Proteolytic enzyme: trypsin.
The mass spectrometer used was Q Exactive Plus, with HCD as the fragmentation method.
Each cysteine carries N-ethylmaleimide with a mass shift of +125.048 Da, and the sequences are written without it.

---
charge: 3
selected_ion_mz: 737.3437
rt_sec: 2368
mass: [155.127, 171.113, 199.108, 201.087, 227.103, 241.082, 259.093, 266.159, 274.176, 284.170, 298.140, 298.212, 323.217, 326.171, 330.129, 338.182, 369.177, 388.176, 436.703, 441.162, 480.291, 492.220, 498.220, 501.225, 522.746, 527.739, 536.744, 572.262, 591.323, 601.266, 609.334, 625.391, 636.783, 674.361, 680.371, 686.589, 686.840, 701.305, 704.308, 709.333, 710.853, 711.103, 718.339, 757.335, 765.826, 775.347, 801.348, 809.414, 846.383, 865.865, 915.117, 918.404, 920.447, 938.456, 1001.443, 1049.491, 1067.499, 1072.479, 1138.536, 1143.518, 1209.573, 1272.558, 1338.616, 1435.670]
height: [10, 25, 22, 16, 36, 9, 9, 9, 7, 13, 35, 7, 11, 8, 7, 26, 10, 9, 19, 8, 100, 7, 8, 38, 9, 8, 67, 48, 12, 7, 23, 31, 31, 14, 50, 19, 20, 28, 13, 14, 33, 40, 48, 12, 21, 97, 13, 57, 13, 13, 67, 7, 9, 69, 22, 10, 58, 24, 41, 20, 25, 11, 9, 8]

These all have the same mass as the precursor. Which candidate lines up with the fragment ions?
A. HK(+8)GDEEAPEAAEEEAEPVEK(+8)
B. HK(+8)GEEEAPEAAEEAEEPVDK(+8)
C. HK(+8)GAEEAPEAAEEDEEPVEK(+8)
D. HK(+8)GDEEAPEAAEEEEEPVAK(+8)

A, namely HK(+8)GDEEAPEAAEEEAEPVEK(+8). The b and y ions that match come to 30 for A, 3 for B, 7 for C and 25 for D.

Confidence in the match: 99%
Peak annotations: y1 155.13, y2 284.17, y4 480.29, y5 609.33, y6 680.37, y7 809.41, y8 938.46, y9 1067.50, y10 1138.54, y11 1209.57, y12 1338.62, y13 1435.67, y13++ 718.34, b2 274.18, b6 704.31, b7 775.35, b7++ 388.18, b8++ 436.70, b9 1001.44, b9++ 501.23, b10 1072.48, b10++ 536.74, b11 1143.52, b11++ 572.26, b12 1272.56, b12++ 636.78, b13++ 701.31, b14++ 765.83, b15++ 801.35, b16++ 865.87, y2-H2O 266.16, y5-H2O 591.32, y8-H2O 920.45, y9-H2O 1049.49, y13-H2O++ 709.33, b7-H2O 757.34, b9-H2O++ 492.22, b10-H2O++ 527.74, int. PE-CO 199.11, int. EA 201.09, int. PE 227.10, int. EE-H2O 241.08, int. EE 259.09, int. EAP 298.14, int. EPV 326.17, int. EEA 330.13, int. APEA 369.18, int. PEAAE 498.22